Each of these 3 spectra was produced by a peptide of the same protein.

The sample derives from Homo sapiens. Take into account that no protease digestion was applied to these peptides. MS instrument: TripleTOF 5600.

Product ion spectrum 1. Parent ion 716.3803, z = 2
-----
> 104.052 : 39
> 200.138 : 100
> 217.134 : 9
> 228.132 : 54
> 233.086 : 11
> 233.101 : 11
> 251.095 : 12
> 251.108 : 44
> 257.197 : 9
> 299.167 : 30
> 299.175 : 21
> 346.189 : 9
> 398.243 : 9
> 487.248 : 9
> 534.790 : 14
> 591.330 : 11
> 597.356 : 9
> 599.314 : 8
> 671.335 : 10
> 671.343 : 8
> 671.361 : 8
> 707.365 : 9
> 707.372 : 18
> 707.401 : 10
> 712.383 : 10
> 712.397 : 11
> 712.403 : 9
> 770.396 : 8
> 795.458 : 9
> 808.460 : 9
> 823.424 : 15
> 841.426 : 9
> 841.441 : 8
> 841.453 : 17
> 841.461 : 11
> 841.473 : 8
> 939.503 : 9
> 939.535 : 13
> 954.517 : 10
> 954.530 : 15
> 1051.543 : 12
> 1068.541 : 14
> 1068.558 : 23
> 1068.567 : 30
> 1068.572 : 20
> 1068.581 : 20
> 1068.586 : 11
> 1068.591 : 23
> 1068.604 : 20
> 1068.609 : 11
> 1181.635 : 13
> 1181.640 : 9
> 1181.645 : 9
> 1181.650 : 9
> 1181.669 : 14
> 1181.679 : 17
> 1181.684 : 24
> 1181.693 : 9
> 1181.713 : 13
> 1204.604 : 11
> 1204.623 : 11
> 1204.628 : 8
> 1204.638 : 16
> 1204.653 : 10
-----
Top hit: NIAVDKANLEIMT
Estimated confidence: very strong, 99%
Peak identities: 251.108 -> y2, 1204.623 -> y11, 228.132 -> b2, 299.175 -> b3, 398.243 -> b4, 712.397 -> b7, 939.535 -> b9, 1068.567 -> b10, 534.790 -> b10^2, 1181.650 -> b11, 591.330 -> b11^2, 233.101 -> y2-H2O, 1051.543 -> b10-NH3, 200.138 -> a2, 707.372 -> precursor-H2O^2, 104.052 -> immonium M

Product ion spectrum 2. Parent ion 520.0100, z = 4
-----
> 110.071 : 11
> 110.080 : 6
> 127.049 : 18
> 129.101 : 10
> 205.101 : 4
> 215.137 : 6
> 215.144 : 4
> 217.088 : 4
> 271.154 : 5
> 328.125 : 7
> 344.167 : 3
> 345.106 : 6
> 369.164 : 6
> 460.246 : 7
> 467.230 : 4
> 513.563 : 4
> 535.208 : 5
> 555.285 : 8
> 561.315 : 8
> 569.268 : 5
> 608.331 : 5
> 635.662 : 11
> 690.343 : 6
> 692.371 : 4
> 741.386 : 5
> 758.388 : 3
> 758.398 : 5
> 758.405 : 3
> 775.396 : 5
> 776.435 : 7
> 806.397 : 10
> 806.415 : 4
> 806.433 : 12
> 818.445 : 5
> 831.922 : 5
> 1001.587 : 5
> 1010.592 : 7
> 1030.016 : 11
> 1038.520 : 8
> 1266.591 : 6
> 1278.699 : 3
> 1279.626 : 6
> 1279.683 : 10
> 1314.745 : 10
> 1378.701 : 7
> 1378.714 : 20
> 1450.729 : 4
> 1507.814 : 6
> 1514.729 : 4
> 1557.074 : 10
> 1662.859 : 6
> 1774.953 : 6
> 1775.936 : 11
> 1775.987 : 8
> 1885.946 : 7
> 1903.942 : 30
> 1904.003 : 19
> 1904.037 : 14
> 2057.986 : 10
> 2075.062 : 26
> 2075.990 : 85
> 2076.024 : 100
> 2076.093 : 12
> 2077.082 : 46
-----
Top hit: GDEIFHVDM(ox)AKKETVWR
Estimated confidence: very strong, 99%
Peak identities: 561.315 -> y4, 690.343 -> y5, 818.445 -> y6, 1279.626 -> y10, 1378.714 -> y11, 460.246 -> y11^3, 758.388 -> y12^2, 1662.859 -> y13, 831.922 -> y13^2, 1775.936 -> y14, 635.662 -> y15^3, 344.167 -> y2-NH3, 1885.946 -> b16-NH3, 110.071 -> immonium H

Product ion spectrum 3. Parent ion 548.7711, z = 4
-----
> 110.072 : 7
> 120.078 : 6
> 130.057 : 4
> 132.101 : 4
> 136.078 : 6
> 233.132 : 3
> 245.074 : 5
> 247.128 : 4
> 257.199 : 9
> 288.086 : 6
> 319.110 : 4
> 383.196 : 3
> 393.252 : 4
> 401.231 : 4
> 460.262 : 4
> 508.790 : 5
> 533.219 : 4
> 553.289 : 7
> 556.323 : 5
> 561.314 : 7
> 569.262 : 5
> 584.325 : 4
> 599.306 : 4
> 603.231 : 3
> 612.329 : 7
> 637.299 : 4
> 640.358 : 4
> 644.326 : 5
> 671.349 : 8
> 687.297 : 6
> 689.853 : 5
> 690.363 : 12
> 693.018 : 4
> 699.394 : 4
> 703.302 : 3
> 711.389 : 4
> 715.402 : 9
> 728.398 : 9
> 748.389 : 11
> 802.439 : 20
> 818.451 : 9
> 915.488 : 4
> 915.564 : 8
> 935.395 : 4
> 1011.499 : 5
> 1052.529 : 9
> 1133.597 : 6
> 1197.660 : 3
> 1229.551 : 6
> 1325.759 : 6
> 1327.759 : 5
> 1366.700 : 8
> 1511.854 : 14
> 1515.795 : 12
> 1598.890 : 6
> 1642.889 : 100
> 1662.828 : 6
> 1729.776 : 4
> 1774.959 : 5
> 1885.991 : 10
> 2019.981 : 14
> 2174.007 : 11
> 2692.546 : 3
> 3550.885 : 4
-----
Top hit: DGDEIFHVDM(ox)AKKETVWR
Estimated confidence: very strong, 99%
Peak identities: 460.262 -> y3, 561.314 -> y4, 690.363 -> y5, 818.451 -> y6, 689.853 -> y11^2, 1515.795 -> y12, 1662.828 -> y13, 2019.981 -> y16, 693.018 -> y17^3, 288.086 -> b3, 401.231 -> y6-NH3^2, 110.072 -> immonium H, 120.078 -> immonium F

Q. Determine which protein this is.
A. HLA class II histocompatibility antigen, DR alpha chain (HLA-DRA, P01903).

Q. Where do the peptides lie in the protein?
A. DGDEIFHVDMAKKETVWR (52-69), GDEIFHVDMAKKETVWR (53-69), NIAVDKANLEIMT (87-99).

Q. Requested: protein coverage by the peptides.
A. Covered: 31 of 254 residues = 12%.